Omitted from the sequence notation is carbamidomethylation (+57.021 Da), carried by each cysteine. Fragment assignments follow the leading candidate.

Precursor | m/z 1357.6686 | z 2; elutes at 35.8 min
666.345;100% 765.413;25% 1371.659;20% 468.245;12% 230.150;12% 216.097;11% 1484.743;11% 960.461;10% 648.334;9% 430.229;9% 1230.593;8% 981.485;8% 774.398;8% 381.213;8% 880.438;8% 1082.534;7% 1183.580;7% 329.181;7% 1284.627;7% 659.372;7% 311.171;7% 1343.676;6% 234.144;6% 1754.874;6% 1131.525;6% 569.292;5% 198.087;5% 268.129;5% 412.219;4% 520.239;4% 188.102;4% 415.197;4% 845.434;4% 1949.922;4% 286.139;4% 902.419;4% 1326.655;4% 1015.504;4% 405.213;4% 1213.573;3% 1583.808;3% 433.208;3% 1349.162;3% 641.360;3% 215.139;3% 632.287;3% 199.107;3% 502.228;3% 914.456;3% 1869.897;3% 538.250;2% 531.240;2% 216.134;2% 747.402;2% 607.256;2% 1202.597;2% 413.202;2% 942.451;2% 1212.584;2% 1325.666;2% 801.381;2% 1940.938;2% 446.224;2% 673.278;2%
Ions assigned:
| m/z | ion |
|---|---|
| 666.345 | y6 |
| 765.413 | y7 |
| 1371.659 | y13 |
| 468.245 | y4 |
| 230.150 | internal TK |
| 216.097 | b2 |
| 1484.743 | y14 |
| 960.461 | b9 |
| 648.334 | y6-H2O |
| 430.229 | b4 |
| 1230.593 | b12 |
| 981.485 | y9 |
| 774.398 | b7 |
| 381.213 | y3 |
| 880.438 | y8 |
| 1082.534 | y10 |
| 1183.580 | y11 |
| 329.181 | b3 |
| 1284.627 | y12 |
| 659.372 | b6 |
| 311.171 | b3-H2O |
| 1343.676 | b13 |
| 234.144 | y2 |
| 1754.874 | y17 |
| 1131.525 | b11 |
| 569.292 | y5 |
| 198.087 | b2-H2O |
| 268.129 | internal PTS-H2O |
| 412.219 | b4-H2O |
| 520.239 | internal PTSFS |
| 188.102 | a2 |
| 845.434 | b8 |
| 1949.922 | b19 |
| 286.139 | internal PTS |
| 1326.655 | b13-NH3 |
| 1213.573 | b12-NH3 |
| 1583.808 | y15 |
| 433.208 | internal PTSF |
| 1349.162 | precursor-NH3^2 |
| 641.360 | b6-H2O |
| 215.139 | internal TI |
| 199.107 | internal PT |
| 1869.897 | y18 |
| 216.134 | y2-H2O |
| 747.402 | y7-H2O |
| 1202.597 | a12 |
| 413.202 | b4-NH3 |
| 942.451 | b9-H2O |
| 1212.584 | b12-H2O |
| 1325.666 | b13-H2O |
| 1940.938 | y19 |
| 446.224 | internal TKTD |
Best candidate: NTITKTDADGNVISTTTTDVPTSFSK, probability 99%
Precursor mass error: -2.5 ppm
Cleavages seen: 21 of 25
Organism: Flavobacterium johnsoniae
Order not fixed by the main ion series: N1-T2, K5-T6, G10-N11, S25-K26

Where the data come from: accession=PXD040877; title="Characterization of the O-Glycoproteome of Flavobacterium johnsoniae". The sample originates from Flavobacterium johnsoniae UW101. Sample conditions: strain: UW101; extract: SDS-PAGE gel bands, trypsin digest. The proteins underwent trypsin digestion. The peptides were measured on Orbitrap Fusion Lumos.